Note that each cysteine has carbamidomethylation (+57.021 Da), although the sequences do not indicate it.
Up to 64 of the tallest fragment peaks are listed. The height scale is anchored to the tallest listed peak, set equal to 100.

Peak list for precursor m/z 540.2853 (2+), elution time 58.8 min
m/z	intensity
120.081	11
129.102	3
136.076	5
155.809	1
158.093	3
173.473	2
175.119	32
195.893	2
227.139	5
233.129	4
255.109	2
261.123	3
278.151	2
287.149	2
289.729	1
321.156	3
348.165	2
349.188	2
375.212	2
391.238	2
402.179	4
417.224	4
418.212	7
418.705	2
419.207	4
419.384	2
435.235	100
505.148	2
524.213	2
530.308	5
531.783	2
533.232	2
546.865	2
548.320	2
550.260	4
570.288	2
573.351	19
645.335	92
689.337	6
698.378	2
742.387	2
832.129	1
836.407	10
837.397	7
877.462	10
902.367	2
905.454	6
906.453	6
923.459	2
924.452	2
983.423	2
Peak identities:
y1 +R 175.119
y3 +PY 435.235
y4 +D 550.260
b2 +[Formyl]-VV 227.139
b4 +FR 530.308
b5 +D 645.335
b6 +P 742.387
b7 +Y 905.454
y1-NH3 158.093
y2-NH3 321.156
y3-H2O 417.224
y3-NH3 418.212
y4-NH3 533.232
y5-NH3 689.337
y6-NH3 836.407
y6-NH3++ 418.705
a7 877.462
internal-PY-CO 233.129
internal-PY 261.123
Imm-F 120.081
Imm-Y 136.076
b7 isotope 906.453
Call: [Formyl]-VVFRDPYR
Certainty: 0.85
Calculated mass: 1078.5560 Da | Precursor mass error: +0.1 ppm | Matched intensity: 80% | Bonds covered: 5 of 7 | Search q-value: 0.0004 | Measured neutral mass: 1078.556 Da | Order not shown by the fragments: V1-V2, F3-R4

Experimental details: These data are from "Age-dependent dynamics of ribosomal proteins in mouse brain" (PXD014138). In terms of species, the sample is from Mus musculus. Digestion protease: trypsin. Instrument for these spectra: Orbitrap Fusion.